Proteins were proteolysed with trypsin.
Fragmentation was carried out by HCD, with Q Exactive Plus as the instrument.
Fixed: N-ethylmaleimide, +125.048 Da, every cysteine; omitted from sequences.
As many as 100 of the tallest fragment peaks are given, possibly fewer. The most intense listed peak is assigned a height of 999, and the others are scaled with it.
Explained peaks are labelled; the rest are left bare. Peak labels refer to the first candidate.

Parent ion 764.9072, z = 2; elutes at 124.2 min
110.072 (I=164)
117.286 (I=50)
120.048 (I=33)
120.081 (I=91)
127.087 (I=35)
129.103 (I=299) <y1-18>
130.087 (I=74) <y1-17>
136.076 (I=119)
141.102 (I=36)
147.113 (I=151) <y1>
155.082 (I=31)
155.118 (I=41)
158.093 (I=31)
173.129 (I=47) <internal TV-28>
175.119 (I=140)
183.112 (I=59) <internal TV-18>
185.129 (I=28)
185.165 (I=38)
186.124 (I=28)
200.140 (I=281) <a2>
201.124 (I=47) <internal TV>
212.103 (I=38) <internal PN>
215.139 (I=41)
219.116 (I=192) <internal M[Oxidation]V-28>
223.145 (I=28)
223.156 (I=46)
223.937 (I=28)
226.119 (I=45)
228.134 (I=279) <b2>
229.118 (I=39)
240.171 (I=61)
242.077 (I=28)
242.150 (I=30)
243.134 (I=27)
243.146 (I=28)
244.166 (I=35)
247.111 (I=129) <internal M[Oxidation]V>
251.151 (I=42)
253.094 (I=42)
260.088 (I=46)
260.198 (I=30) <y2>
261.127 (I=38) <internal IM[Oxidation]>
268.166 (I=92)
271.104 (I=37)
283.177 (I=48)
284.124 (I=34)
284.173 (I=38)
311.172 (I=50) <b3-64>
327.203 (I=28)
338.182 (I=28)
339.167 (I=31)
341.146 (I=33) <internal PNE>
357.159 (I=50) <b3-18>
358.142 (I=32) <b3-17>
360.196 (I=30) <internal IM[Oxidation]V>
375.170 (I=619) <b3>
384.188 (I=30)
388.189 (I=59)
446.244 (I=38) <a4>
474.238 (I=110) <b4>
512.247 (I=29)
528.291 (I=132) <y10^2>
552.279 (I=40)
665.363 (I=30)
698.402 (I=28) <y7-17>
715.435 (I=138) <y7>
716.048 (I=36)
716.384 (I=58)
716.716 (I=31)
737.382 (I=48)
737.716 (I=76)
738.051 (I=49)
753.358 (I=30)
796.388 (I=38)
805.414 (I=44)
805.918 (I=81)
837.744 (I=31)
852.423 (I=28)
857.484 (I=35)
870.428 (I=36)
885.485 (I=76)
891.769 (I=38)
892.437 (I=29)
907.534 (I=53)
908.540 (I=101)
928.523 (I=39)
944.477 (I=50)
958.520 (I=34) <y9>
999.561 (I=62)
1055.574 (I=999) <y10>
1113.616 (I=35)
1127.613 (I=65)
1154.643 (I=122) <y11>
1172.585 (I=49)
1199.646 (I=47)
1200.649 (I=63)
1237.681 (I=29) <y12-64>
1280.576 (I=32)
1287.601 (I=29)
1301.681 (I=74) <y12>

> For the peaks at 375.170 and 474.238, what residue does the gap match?
It works out to 99.068, which fits valine (V) (residue mass 99.068).

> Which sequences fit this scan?
NIM[Oxidation]VPNEPASTVLK, very high, 99%

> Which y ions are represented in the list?
y1, y2, y7, y9, y10, y11 and y12.

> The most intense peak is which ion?
The identity of the m/z 1055.574 peak is y10: the last 10 residues (PNEPASTVLK), charge 1+.

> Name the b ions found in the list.
b2, b3 and b4.